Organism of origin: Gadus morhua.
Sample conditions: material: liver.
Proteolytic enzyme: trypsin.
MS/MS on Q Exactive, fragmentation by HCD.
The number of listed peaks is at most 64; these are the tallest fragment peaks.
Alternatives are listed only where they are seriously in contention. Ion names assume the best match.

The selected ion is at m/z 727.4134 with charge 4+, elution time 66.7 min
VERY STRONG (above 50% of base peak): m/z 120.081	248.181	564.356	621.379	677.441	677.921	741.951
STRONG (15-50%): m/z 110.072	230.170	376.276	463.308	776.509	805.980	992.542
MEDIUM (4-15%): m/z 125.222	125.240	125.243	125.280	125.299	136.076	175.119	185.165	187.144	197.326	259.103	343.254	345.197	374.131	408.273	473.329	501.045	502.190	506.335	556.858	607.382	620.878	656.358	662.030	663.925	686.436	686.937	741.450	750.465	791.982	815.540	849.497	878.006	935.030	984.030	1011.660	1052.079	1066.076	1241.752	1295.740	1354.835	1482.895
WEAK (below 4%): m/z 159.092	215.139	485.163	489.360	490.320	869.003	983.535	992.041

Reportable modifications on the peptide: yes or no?
Affirmative: a TMT 6/10/11-plex tag on the N-terminus, a TMT 6/10/11-plex tag on K3 and a TMT 6/10/11-plex tag on K20.

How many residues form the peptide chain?
The peptide has 20 residues.

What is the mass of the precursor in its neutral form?
Mass (neutral) 2905.624 Da, computed as (m/z − 1.00728) × 4.

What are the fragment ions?
y1 +K[+229.1629] (376.276), y2 +S (463.308), y3 +T (564.356), y4 +I (677.441), y5 +V (776.509), b1 +[+229.1629]-D (345.197), b3 +IK[+229.1629] (815.540), b3(2+) (408.273), b5 +PV (1011.660), b5(2+) (506.335), b6(2+) +T (556.858), b7 +E (1241.752), b7(2+) (621.379), b8 +I (1354.835), b8(2+) (677.921), b9 +Q (1482.895), b9(2+) (741.951), b10(2+) +Q (805.980), b11(2+) +S (849.497), b12(2+) +G (878.006), b13(2+) +N (935.030), b14(2+) +D (992.542), b15(2+) +F (1066.076), b12-H2O(2+) (869.003), b14-H2O(2+) (983.535), b14-NH3(2+) (984.030), int. IT-CO (187.144), int. IT (215.139), int. SGN (259.103), int. SGND (374.131), Imm-F (120.081), whole tag (230.170)

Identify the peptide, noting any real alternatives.
[+229.1629]-DIK[+229.1629]PVTEIQQSGNDFVITSK[+229.1629] (very strong, 99%)

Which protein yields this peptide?
Fatty acid-binding protein, liver-type (fabp10a, A0A8C4ZU03), residues 34 to 53.

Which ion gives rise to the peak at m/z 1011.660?
Peak at m/z 1011.660, assigned b5: the first 5 residues (DIKPV), charge 1+.

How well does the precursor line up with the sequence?
We calculate m/z 727.4165, so the error is -4.3 ppm.

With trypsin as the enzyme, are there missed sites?
There are none.